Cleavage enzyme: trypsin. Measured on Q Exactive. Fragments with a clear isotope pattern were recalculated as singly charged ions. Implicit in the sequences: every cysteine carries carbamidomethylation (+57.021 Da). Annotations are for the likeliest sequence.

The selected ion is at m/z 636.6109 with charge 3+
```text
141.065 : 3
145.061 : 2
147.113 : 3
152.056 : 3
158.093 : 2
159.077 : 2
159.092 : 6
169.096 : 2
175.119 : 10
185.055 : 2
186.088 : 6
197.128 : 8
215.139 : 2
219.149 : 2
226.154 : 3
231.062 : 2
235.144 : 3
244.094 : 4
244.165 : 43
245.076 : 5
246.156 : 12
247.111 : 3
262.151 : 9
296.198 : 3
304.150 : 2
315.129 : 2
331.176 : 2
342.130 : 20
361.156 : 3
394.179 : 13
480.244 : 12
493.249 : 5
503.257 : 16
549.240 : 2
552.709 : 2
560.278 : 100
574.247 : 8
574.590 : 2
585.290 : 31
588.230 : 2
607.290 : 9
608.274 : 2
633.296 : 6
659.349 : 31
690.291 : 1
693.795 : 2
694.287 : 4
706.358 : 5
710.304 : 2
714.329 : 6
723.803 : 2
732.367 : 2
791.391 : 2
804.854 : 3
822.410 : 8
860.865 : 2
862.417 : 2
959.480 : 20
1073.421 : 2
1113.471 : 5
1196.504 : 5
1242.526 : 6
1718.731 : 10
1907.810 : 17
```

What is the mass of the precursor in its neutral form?
In daltons, 1906.811, from (m/z − 1.00728) × 3.

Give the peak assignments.
| m/z | ion |
|---|---|
| 147.113 | y1+ |
| 244.165 | y2+ |
| 585.290 | y5+ |
| 714.329 | y6+ |
| 1073.421 | y9+ |
| 394.179 | b3+ |
| 493.249 | b4+ |
| 607.290 | b5+ |
| 706.358 | b6+ |
| 226.154 | y2-H2O+ |
| 219.149 | a2+ |
| 1907.810 | precursor+ |
| 342.130 | int(PED) |
| 361.156 | int(M(ox)VN) |

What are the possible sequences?
FVM(ox)VNVEDDEEPEDPK (99%)

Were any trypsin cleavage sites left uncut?
No missed cleavages.